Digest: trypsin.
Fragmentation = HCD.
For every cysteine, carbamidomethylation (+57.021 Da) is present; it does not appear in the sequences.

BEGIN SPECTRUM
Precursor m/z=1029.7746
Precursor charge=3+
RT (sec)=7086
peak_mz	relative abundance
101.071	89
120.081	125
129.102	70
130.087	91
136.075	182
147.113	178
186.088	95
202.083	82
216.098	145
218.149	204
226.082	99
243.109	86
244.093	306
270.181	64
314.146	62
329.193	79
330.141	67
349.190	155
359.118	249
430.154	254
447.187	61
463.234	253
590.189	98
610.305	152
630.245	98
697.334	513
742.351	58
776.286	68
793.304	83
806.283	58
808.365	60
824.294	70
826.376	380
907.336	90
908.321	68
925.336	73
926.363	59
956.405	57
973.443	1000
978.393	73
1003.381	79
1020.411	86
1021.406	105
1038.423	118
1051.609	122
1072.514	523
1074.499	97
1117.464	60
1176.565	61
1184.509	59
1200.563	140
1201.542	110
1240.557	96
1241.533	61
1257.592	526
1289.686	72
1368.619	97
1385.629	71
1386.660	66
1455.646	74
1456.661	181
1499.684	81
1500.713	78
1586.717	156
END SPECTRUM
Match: NEDACSFTLYGDGASNQGQVFESFNMAK
Reliability: 99%
Close rivals: n/a
Modifications: only the fixed ones; Elemental formula: C131H191N35O48S2; Calculated monoisotopic mass: 3086.3022 Da; Explained intensity: 81%; Bond coverage: 21 of 27; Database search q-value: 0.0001
Annotation:
mz,ion
973.443,y8
1257.592,y11
1072.514,y9
697.334,y6
826.376,y7
244.093,b2
430.154,b4
463.234,y4
359.118,b3
218.149,y2
136.075,imm Y
147.113,y1
1586.717,y14
349.190,y3
610.305,y5
216.098,a2
1200.563,y10
120.081,imm F
1038.423,b9
1021.406,b9-NH3
226.082,b2-H2O
590.189,b5
1368.619,y12-NH3
1240.557,y11-NH3
186.088,internal QG
130.087,y1-NH3
907.336,b8-H2O
101.071,imm Q
243.109,internal NQ
1020.411,b9-H2O
202.083,internal SN
1499.684,y13
925.336,b8
1385.629,y12
129.102,y1-H2O
824.294,b7
908.321,b8-NH3
330.141,internal SNQ
314.146,internal QGQ
808.365,y7-H2O
806.283,b7-H2O
956.405,y8-NH3